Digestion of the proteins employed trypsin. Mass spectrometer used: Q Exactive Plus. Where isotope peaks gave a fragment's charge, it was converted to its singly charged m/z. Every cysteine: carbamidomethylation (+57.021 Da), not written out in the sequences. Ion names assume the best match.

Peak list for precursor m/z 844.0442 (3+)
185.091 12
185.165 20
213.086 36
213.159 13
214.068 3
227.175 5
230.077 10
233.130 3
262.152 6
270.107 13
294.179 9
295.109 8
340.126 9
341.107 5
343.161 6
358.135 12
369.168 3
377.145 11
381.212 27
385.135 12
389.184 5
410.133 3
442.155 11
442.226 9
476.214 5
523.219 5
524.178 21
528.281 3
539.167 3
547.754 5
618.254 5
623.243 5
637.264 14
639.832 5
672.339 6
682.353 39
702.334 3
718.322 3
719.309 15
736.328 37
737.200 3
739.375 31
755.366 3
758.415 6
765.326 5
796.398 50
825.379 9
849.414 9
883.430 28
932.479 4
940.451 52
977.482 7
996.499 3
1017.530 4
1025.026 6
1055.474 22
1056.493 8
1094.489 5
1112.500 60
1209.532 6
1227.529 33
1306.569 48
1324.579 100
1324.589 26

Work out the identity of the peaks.
y2 = 294.179; y3 = 381.212; y4 = 528.281; y6 = 682.353; y7 = 739.375; y8 = 796.398; y9 = 883.430; y10 = 940.451; y11 = 1055.474; y12 = 1112.500; y13 = 1227.529; y14 = 1324.579; b2 = 213.159; b4 = 442.226; b6 = 736.328; b7 = 849.414; b8 = 977.482; y12-H2O = 1094.489; y12-H2O(2+) = 547.754; y14-H2O = 1306.569; b6-H2O = 718.322; b6-NH3 = 719.309; a2 = 185.165; int(DP-CO) = 185.091; int(DP) = 213.086; int(ND) = 230.077; int(GDP) = 270.107; int(FM[+15.9949]) = 295.109; int(IND) = 343.161; int(QGGD) = 358.135; int(NDF) = 377.145; int(GDPD) = 385.135; int(M[+15.9949]IQ) = 389.184; int(PDGN[+0.9840]G) = 442.155; int(DFM[+15.9949]I) = 523.219; int(NDFM[+15.9949]) = 524.178

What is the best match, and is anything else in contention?
VINDFM[+15.9949]IQGGDPDGN[+0.9840]GSGGPGFSFK
Chance of being right: 99%

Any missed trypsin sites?
Zero.

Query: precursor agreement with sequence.
With a calculated m/z of 844.0445, the error comes to -0.4 ppm.

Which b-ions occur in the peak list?
b2, b4, b6, b7 and b8.